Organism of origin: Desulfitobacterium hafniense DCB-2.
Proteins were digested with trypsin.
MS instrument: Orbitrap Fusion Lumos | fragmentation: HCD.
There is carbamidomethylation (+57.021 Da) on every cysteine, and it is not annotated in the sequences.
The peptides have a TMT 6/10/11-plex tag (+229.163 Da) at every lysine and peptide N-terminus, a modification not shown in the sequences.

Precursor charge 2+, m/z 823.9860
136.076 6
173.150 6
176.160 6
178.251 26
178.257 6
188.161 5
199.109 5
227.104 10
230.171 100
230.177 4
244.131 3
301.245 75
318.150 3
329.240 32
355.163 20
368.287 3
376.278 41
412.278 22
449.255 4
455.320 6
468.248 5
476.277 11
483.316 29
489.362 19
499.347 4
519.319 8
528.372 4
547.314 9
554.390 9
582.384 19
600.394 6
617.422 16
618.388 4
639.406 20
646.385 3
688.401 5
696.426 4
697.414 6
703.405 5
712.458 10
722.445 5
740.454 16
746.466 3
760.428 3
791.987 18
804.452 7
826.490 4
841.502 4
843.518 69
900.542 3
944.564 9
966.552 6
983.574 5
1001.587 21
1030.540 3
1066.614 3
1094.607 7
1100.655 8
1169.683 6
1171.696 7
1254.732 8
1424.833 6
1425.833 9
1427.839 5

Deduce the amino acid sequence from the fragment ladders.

Neutral precursor mass: 1645.957 Da, from m/z 823.9860 at charge 2+.

From a start of water plus a proton (19.018), the y ions read from the C-terminal end:
y1 376.278: +357.260 = K(+229.16)
y2 489.362: +113.084 = L/I
y3 617.422: +128.060 = Q
y4 746.466: +129.044 = E
y5 843.518: +97.052 = P
y6 944.564: +101.046 = T
y7 1001.587: +57.023 = G
y8 1100.655: +99.068 = V
y9 1171.696: +71.041 = A
Intact peptide (MH+) less the final y ion: 475.27 = a mass that would fit M(+15.99) + V, after taking off the terminal +229.16

b ladder, read from the N-terminal end, beginning with a proton (1.007):
b1 329.240: +328.233 = V with the terminal +229.16
b2 476.277: +147.037 = M(+15.99)
b3 547.314: +71.037 = A
b4 646.385: +99.071 = V
b5 703.405: +57.020 = G
b6 804.452: +101.047 = T

The assignment is VM[+15.9949]AVGTPEQIK, and calculation gives its mass as 1645.948 Da. The steps do not tell L from I, so the letters chosen there are not shown by the ladders.

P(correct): 0.99
Fragment assignments: y1 376.278; y2 489.362; y3 617.422; y4 746.466; y5 843.518; y6 944.564; y7 1001.587; y8 1100.655; y9 1171.696; b1 329.240; b2 476.277; b3 547.314; b4 646.385; b5 703.405; b6 804.452; y3-NH3 600.394; y5-NH3 826.490; y7-H2O 983.574; y10-CH4SO 1254.732; b2-CH4SO 412.278; b3-CH4SO 483.316; b4-CH4SO 582.384; b5-CH4SO 639.406; b6-CH4SO 740.454; b8-CH4SO 966.552; b9-CH4SO 1094.607; a1 301.245; a3 519.319; a4 618.388; precursor-CH4SO²⁺ 791.987; TP internal 199.109; PE internal 227.104; M[+15.9949]AV internal 318.150; PEQ internal 355.163; PEQI internal 468.248; intact tag 230.171